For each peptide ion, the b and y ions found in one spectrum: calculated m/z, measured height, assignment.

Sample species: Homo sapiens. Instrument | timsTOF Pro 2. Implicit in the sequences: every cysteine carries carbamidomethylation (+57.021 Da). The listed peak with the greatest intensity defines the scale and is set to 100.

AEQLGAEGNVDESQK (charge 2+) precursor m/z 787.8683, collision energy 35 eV
x:876.406, h:100, label:y8
x:1133.507, h:67, label:y11
x:570.288, h:66, label:b6
x:362.203, h:64, label:y3
x:1084.491, h:60, label:b11
x:275.171, h:59, label:y2
x:329.146, h:59, label:b3
x:499.251, h:51, label:b5
x:606.273, h:51, label:y5
x:969.464, h:50, label:b10
x:705.341, h:48, label:y6
x:756.352, h:46, label:b8
x:1005.448, h:44, label:y9
x:1076.485, h:44, label:y10
x:1213.533, h:43, label:b12
x:442.230, h:40, label:b4
x:699.331, h:37, label:b7
x:1246.591, h:35, label:y12
x:819.384, h:23, label:y7
x:491.246, h:17, label:y4
x:1374.650, h:11, label:y13

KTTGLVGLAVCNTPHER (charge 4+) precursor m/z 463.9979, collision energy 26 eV
x:457.201, h:100, label:y7++
x:639.321, h:99, label:y5
x:388.219, h:69, label:b4
x:542.254, h:66, label:y9++
x:441.220, h:58, label:y3
x:770.477, h:56, label:b8
x:913.394, h:56, label:y7
x:1083.500, h:56, label:y9
x:506.735, h:54, label:y8++
x:657.393, h:46, label:b7
x:501.303, h:40, label:b5
x:538.273, h:35, label:y4
x:753.364, h:35, label:y6
x:600.372, h:30, label:b6
x:841.514, h:27, label:b9

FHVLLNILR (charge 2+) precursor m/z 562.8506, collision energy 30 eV
x:384.203, h:100, label:b3
x:840.567, h:67, label:y7
x:741.498, h:65, label:y6
x:628.414, h:55, label:y5
x:497.287, h:47, label:b4
x:610.371, h:44, label:b5
x:285.135, h:40, label:b2
x:724.414, h:40, label:b6
x:401.287, h:38, label:y3
x:837.498, h:38, label:b7
x:515.330, h:30, label:y4
x:977.625, h:20, label:y8

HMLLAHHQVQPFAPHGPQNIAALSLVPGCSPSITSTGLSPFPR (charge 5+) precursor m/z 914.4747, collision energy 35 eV
x:1404.748, h:100, label:b26++
x:516.293, h:89, label:y4
x:703.371, h:82, label:b6
x:880.935, h:78, label:y17++
x:1062.558, h:74, label:y10
x:872.946, h:67, label:b15++
x:680.367, h:66, label:y13++
x:1298.671, h:65, label:b24++
x:874.478, h:62, label:y8
x:961.510, h:62, label:y9
x:1355.213, h:59, label:b25++
x:803.898, h:58, label:y15++
x:603.325, h:58, label:y5
x:1255.155, h:39, label:b23++
x:1195.615, h:37, label:b10
x:773.430, h:35, label:y7
x:930.470, h:28, label:y18++
x:1122.588, h:23, label:y22++
x:1510.774, h:7, label:b13

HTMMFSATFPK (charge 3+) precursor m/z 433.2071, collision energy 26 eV
x:501.195, h:100, label:b4
x:492.282, h:90, label:y4
x:391.234, h:79, label:y3
x:244.166, h:53, label:y2
x:648.263, h:52, label:b5
x:563.319, h:49, label:y5
x:650.351, h:44, label:y6
x:797.419, h:39, label:y7
x:370.154, h:27, label:b3

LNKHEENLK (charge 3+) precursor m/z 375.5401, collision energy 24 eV
x:449.243, h:100, label:y7++
x:489.754, h:89, label:b8++
x:769.384, h:76, label:y6
x:751.373, h:70, label:b6
x:433.212, h:57, label:b7++
x:260.197, h:53, label:y2
x:865.416, h:34, label:b7
x:506.265, h:19, label:y8++
x:897.479, h:19, label:y7
x:632.325, h:16, label:y5

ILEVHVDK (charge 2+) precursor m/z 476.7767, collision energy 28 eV
x:839.462, h:100, label:y7
x:726.378, h:79, label:y6
x:498.267, h:67, label:y4
x:227.175, h:60, label:b2
x:361.208, h:51, label:y3
x:597.336, h:39, label:y5

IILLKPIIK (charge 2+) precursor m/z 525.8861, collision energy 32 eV
x:470.334, h:100, label:y4
x:824.597, h:100, label:y7
x:904.659, h:94, label:b8
x:711.513, h:84, label:y6
x:598.429, h:82, label:y5
x:791.575, h:82, label:b7

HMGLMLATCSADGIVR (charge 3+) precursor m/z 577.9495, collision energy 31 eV
x:717.389, h:100, label:y7
x:630.357, h:87, label:y6
x:444.293, h:85, label:y4
x:326.128, h:76, label:b3
x:1162.589, h:62, label:y11
x:570.253, h:55, label:b5
x:559.320, h:43, label:y5
x:754.374, h:40, label:b7
x:439.212, h:38, label:b4
x:683.337, h:26, label:b6
x:877.420, h:15, label:y8

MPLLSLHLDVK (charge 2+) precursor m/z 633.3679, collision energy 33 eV
x:811.467, h:100, label:y7
x:455.269, h:81, label:b4
x:1037.635, h:75, label:y9
x:924.551, h:70, label:y8
x:474.292, h:65, label:y4
x:611.351, h:61, label:y5
x:1020.555, h:61, label:b9
x:246.181, h:58, label:y2
x:724.435, h:52, label:y6
x:1134.688, h:42, label:y10
x:905.528, h:32, label:b8
x:792.444, h:16, label:b7
x:1119.623, h:6, label:b10

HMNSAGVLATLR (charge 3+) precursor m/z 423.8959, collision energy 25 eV
x:460.288, h:100, label:y4
x:541.219, h:94, label:b5
x:573.372, h:92, label:y5
x:389.251, h:53, label:y3
x:470.182, h:52, label:b4
x:598.240, h:52, label:b6
x:697.309, h:40, label:b7

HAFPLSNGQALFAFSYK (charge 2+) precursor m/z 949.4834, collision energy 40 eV
x:397.208, h:100, label:y3
x:356.172, h:72, label:b3
x:1283.653, h:67, label:b12
x:1245.626, h:56, label:y11
x:1689.864, h:46, label:y15
x:566.309, h:40, label:b5
x:762.382, h:36, label:y6
x:952.464, h:22, label:b9
x:1542.795, h:8, label:y14

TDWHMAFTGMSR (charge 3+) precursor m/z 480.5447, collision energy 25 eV
x:551.261, h:100, label:y5
x:669.790, h:70, label:y11++
x:519.236, h:65, label:y9++
x:990.414, h:46, label:b8
x:495.711, h:43, label:b8++
x:450.213, h:43, label:y4
x:769.366, h:35, label:y7
x:371.652, h:35, label:b6++
x:889.366, h:33, label:b7
x:698.329, h:32, label:y6
x:671.261, h:29, label:b5
x:900.407, h:29, label:y8
x:742.298, h:20, label:b6
x:540.220, h:19, label:b4
x:393.191, h:17, label:y3